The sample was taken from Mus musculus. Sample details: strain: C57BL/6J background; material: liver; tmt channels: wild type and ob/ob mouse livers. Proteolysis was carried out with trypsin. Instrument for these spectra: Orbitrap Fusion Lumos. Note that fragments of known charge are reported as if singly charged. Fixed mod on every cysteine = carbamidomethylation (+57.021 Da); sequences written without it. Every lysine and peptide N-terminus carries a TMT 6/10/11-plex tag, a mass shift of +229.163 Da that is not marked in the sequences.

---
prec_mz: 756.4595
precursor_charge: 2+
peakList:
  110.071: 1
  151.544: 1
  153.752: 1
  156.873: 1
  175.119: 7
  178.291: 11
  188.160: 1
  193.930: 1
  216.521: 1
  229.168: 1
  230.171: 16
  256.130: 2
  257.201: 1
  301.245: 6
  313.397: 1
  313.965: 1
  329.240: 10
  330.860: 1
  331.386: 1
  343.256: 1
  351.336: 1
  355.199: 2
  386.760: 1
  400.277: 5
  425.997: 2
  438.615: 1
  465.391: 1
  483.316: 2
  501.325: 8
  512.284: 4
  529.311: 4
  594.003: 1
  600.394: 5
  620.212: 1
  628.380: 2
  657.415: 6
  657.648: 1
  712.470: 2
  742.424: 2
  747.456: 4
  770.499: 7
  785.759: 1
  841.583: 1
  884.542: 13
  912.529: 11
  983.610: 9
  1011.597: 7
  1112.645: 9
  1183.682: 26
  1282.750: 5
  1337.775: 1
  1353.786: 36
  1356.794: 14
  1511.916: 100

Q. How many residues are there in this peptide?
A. Number of residues: 13.

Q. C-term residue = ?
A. Arginine, R.

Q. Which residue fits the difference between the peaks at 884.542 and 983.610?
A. Measured gap 99.068 versus residue mass 99.068: a match to valine (V).

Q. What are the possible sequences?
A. VATVGLNVPASVR (0.99)

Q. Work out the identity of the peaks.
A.
1511.916 → precursor
1183.682 → y12
230.171 → cleaved tag
884.542 → b7
912.529 → y9
329.240 → b1
1112.645 → y11
983.610 → b8
501.325 → b3
1011.597 → y10
175.119 → y1
770.499 → b6
657.415 → b5
301.245 → a1
600.394 → b4
400.277 → b2
512.284 → y5-NH3
747.456 → precursor-H2O^2
529.311 → y5
355.199 → int. VPAS
628.380 → y6
256.130 → int. PAS
483.316 → b3-H2O
742.424 → y7

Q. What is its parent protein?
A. Cytochrome b-c1 complex subunit Rieske, mitochondrial (Uqcrfs1, Q9CR68), residues 65 to 77.

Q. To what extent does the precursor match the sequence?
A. Expected m/z 756.4590; deviation +0.7 ppm.